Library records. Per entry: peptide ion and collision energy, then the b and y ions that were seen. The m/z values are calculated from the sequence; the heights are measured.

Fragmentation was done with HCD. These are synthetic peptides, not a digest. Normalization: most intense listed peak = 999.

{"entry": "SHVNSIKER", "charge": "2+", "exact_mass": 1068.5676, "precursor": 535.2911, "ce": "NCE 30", "peak_list": [[175.12, 172, "y1"], [225.10, 999, "b2"], [304.16, 26, "y2"], [324.17, 367, "b3"], [423.25, 50, "y7 2+"], [432.26, 73, "y3"], [438.21, 57, "b4"], [491.78, 291, "y8 2+"], [545.34, 57, "y4"], [632.37, 127, "y5"], [746.42, 704, "y6"], [845.48, 939, "y7"]]}

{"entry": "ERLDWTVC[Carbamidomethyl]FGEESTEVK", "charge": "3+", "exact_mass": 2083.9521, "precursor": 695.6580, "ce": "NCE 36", "peak_list": [[147.11, 779, "y1"], [246.18, 275, "y2"], [476.27, 120, "y4"], [514.26, 622, "b4"], [563.30, 215, "y5"], [692.35, 415, "y6"], [700.34, 260, "b5"], [801.39, 841, "b6"], [821.39, 158, "y7"], [878.41, 999, "y8"], [900.46, 658, "b7"], [1025.48, 524, "y9"], [1060.49, 226, "b8"], [1185.51, 353, "y10"]]}

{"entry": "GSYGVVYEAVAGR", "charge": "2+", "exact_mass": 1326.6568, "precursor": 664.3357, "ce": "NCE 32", "peak_list": [[145.06, 13, "b2"], [175.12, 35, "y1"], [232.14, 51, "y2"], [303.18, 99, "y3"], [308.12, 44, "b3"], [365.15, 194, "b4"], [402.25, 79, "y4"], [464.21, 93, "b5"], [473.28, 194, "y5"], [563.28, 27, "b6"], [602.33, 243, "y6"], [726.35, 4, "b7"], [765.39, 804, "y7"], [855.39, 5, "b8"], [864.46, 999, "y8"], [926.43, 5, "b9"], [963.53, 139, "y9"], [1020.55, 307, "y10"], [1183.61, 29, "y11"]]}

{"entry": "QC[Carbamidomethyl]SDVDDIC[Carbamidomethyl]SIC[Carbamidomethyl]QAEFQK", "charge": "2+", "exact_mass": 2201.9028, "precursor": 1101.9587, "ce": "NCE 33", "peak_list": [[147.11, 208, "y1"], [275.17, 223, "y2"], [289.10, 253, "b2"], [422.24, 596, "y3"], [551.28, 313, "y4"], [622.32, 615, "y5"], [750.38, 211, "y6"], [910.41, 999, "y7"], [1110.52, 906, "y9"], [1270.56, 886, "y10"], [1613.69, 214, "y13"]]}

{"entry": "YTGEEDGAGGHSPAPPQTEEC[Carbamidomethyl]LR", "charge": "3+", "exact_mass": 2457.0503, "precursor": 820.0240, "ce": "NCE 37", "peak_list": [[175.12, 180, "y1"], [265.12, 333, "b2"], [288.20, 49, "y2"], [322.14, 55, "b3"], [448.23, 159, "y3"], [451.18, 46, "b4"], [516.74, 331, "y8 2+"], [565.27, 999, "y9 2+"], [577.28, 210, "y4"], [580.22, 24, "b5"], [581.23, 8, "b12 2+"], [665.27, 34, "b14 2+"], [695.25, 12, "b6"], [706.32, 144, "y5"], [761.36, 28, "y13 2+"], [807.37, 430, "y6"], [818.38, 20, "y15 2+"], [823.31, 12, "b8"], [880.33, 38, "b9"], [882.41, 40, "y17 2+"], [935.43, 184, "y7"], [939.92, 18, "y18 2+"], [1004.44, 18, "y19 2+"], [1032.48, 729, "y8"], [1074.41, 40, "b11"], [1097.48, 50, "y21 2+"], [1129.53, 884, "y9"], [1148.00, 18, "y22 2+"], [1161.44, 55, "b12"], [1200.57, 98, "y10"], [1258.50, 18, "b13"], [1297.62, 760, "y11"], [1329.53, 77, "b14"], [1384.65, 262, "y12"], [1521.71, 15, "y13"], [1635.75, 18, "y15"]]}

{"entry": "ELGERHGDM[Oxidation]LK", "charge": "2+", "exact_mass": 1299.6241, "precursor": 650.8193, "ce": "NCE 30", "peak_list": [[147.11, 446, "y1"], [260.20, 168, "y2"], [407.23, 586, "y3"], [436.72, 171, "y7 2+"], [447.71, 317, "b8 2+"], [521.22, 899, "b9 2+"], [529.76, 148, "y9 2+"], [577.77, 647, "b10 2+"], [585.30, 365, "b5"], [586.30, 644, "y10 2+"], [894.41, 999, "b8"], [1041.44, 193, "b9"], [1058.50, 107, "y9"], [1154.53, 353, "b10"]]}

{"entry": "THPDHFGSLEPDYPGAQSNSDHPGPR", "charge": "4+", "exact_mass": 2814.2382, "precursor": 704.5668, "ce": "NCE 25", "peak_list": [[175.12, 3, "y1"], [213.63, 5, "y4 2+"], [239.11, 577, "b2"], [272.17, 6, "y2"], [282.16, 18, "y5 2+"], [294.63, 7, "b5 2+"], [329.19, 4, "y3"], [336.17, 4, "b3"], [368.16, 20, "b6 2+"], [383.19, 4, "y7 2+"], [396.67, 37, "b7 2+"], [426.25, 101, "y4"], [440.19, 89, "b8 2+"], [440.54, 148, "y13 3+"], [451.19, 6, "b4"], [483.72, 16, "y9 2+"], [494.90, 30, "y14 3+"], [496.73, 92, "b9 2+"], [547.75, 65, "y10 2+"], [561.25, 785, "b10 2+"], [563.30, 56, "y5"], [565.59, 624, "y16 3+"], [583.27, 17, "y11 2+"], [588.25, 50, "b5"], [608.60, 6, "y17 3+"], [609.78, 28, "b11 2+"], [611.78, 61, "y12 2+"], [646.29, 3, "b18 3+"], [646.30, 3, "y18 3+"], [660.31, 674, "y13 2+"], [667.29, 91, "b12 2+"], [675.31, 4, "y19 3+"], [678.33, 9, "y6"], [694.32, 3, "y20 3+"], [713.31, 2, "b20 3+"], [735.32, 52, "b6"], [741.84, 195, "y14 2+"], [743.34, 21, "y21 3+"], [748.83, 98, "b13 2+"], [765.36, 15, "y7"], [789.02, 19, "y22 3+"], [792.34, 14, "b7"], [797.34, 12, "b22 3+"], [797.35, 12, "b14 2+"], [799.35, 63, "y15 2+"], [825.86, 8, "b15 2+"], [827.37, 9, "y23 3+"], [847.88, 999, "y16 2+"], [859.72, 500, "y24 3+"], [861.38, 25, "b16 2+"], [879.37, 19, "b8"], [912.40, 73, "y17 2+"], [966.44, 28, "y9"], [968.93, 19, "b18 2+"], [968.94, 19, "y18 2+"], [992.46, 39, "b9"], [1012.46, 11, "y19 2+"], [1040.97, 41, "y20 2+"], [1094.50, 16, "y10"], [1114.50, 12, "y21 2+"], [1121.50, 174, "b10"], [1126.98, 3, "b21 2+"], [1165.53, 4, "y11"], [1222.56, 8, "y12"], [1319.61, 15, "y13"], [1333.58, 10, "b12"], [1482.67, 3, "y14"], [1496.64, 15, "b13"]]}

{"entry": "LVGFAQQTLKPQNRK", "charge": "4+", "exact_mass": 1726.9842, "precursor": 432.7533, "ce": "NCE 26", "peak_list": [[147.11, 34, "y1"], [213.16, 307, "b2"], [270.18, 39, "b3"], [321.69, 90, "y5 2+"], [385.74, 129, "y6 2+"], [414.24, 50, "y10 3+"], [417.25, 74, "b4"], [417.26, 74, "y3"], [437.92, 159, "y11 3+"], [442.28, 120, "y7 2+"], [486.94, 124, "y12 3+"], [488.29, 76, "b5"], [492.80, 615, "y8 2+"], [505.95, 333, "y13 3+"], [538.97, 119, "y14 3+"], [556.83, 619, "y9 2+"], [616.35, 21, "b6"], [620.86, 336, "y10 2+"], [642.37, 331, "y5"], [656.37, 999, "b12 2+"], [656.38, 999, "y11 2+"], [729.91, 60, "y12 2+"], [758.42, 139, "y13 2+"], [770.46, 50, "y6"]]}

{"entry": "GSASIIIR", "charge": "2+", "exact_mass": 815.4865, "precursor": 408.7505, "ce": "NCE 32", "peak_list": [[145.06, 172, "b2"], [175.12, 308, "y1"], [216.10, 19, "b3"], [257.69, 45, "y4 2+"], [288.20, 223, "y2"], [303.13, 40, "b4"], [401.29, 746, "y3"], [514.37, 487, "y4"], [601.40, 999, "y5"], [672.44, 489, "y6"]]}